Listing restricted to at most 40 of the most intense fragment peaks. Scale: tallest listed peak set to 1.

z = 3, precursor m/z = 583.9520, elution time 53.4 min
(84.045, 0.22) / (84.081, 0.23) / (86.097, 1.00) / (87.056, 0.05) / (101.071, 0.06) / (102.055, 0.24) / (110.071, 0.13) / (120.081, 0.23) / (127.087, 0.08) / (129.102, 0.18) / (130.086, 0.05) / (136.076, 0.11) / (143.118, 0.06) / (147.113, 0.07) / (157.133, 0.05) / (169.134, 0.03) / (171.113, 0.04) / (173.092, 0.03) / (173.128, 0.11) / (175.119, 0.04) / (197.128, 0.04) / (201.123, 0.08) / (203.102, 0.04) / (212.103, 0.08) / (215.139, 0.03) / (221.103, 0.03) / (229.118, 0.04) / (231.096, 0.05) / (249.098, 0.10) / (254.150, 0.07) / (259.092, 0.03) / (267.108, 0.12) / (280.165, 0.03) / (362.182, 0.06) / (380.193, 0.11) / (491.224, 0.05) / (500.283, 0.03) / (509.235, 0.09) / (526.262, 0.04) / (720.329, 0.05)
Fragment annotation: 84.05 (immonium E-H2O) | 84.08 (immonium K-NH3) | 86.10 (immonium L/I) | 102.06 (immonium E) | 129.10 (y1-H2O) | 130.09 (y1-NH3) | 147.11 (y1) | 203.10 (a2) | 231.10 (b2)
Top candidate: TEEDLTEAIATATGAEK
How sure: tentative
Could also be: -

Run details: Enzymatic digestion was performed using trypsin. Fragmentation technique: HCD.